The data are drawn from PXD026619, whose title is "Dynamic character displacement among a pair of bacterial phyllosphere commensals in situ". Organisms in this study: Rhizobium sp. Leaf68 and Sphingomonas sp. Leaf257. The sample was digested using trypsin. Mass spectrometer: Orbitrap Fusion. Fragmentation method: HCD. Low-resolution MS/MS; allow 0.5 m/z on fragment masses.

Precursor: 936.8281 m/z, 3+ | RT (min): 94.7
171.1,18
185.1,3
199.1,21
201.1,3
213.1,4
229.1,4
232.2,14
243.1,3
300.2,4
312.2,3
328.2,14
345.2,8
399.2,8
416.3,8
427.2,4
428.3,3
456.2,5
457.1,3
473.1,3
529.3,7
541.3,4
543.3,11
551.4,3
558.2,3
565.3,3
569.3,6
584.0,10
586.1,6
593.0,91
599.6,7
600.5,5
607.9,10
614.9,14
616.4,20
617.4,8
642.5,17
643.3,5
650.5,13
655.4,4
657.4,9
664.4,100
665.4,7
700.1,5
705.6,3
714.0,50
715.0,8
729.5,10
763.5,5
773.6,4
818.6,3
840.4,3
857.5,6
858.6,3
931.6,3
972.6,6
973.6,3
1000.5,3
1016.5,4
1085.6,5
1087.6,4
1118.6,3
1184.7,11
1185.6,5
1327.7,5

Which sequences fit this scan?
VVIDEEEDRIEVVVPDDQLSLAIGR
Assignment confidence: 99%

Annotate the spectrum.
232.2 -> y2, 345.2 -> y3, 416.3 -> y4, 529.3 -> y5, 616.4 -> y6, 729.5 -> y7, 857.5 -> y8, 972.6 -> y9, 1087.6 -> y10, 1184.7 -> y11, 593.0 -> y11^2, 642.5 -> y12^2, 199.1 -> b2, 312.2 -> b3, 427.2 -> b4, 1085.6 -> b9, 543.3 -> b9^2, 1327.7 -> b11, 664.4 -> b11^2, 714.0 -> b12^2, 763.5 -> b13^2, 328.2 -> y3-NH3, 171.1 -> a2, 657.4 -> a6, 617.4 -> y6+i, 858.6 -> y8+i, 973.6 -> y9+i, 1185.6 -> y11+i

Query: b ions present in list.
b2, b3, b4, b9, b11, b12 and b13.

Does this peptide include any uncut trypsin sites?
The peptide has 1, after R9.